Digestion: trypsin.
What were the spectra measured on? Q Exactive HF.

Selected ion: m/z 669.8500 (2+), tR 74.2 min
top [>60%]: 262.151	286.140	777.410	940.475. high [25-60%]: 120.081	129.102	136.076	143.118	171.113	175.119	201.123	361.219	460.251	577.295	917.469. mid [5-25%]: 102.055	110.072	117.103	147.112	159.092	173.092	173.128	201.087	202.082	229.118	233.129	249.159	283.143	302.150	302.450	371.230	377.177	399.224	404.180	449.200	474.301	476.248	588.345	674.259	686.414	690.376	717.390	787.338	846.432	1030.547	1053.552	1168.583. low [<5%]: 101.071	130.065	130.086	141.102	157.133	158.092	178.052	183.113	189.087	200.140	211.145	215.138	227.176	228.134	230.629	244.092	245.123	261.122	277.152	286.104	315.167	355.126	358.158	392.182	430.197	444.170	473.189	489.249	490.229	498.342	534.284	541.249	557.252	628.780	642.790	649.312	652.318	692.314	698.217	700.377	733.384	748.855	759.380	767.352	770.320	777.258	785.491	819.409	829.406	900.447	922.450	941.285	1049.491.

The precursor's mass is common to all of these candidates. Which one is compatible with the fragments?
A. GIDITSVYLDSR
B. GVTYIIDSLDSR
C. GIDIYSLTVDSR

Answer: C

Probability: 0.99
Fragment matches: 136.076 (imm(Y)) | 143.118 (a2) | 158.092 (y1-NH3) | 171.113 (b2) | 173.128 (int SL-CO) | 175.119 (y1) | 183.113 (int SL-H2O) | 201.123 (int SL) | 215.138 (int LT) | 229.118 (int ID) | 245.123 (y2-NH3) | 249.159 (int IY-CO) | 262.151 (y2) | 277.152 (int IY) | 286.140 (b3) | 371.230 (a4) | 377.177 (y3) | 392.182 (int DIY) | 399.224 (b4) | 476.248 (y4) | 577.295 (y5) | 649.312 (b6) | 690.376 (y6) | 777.410 (y7) | 940.475 (y8) | 1053.552 (y9) | 1168.583 (y10)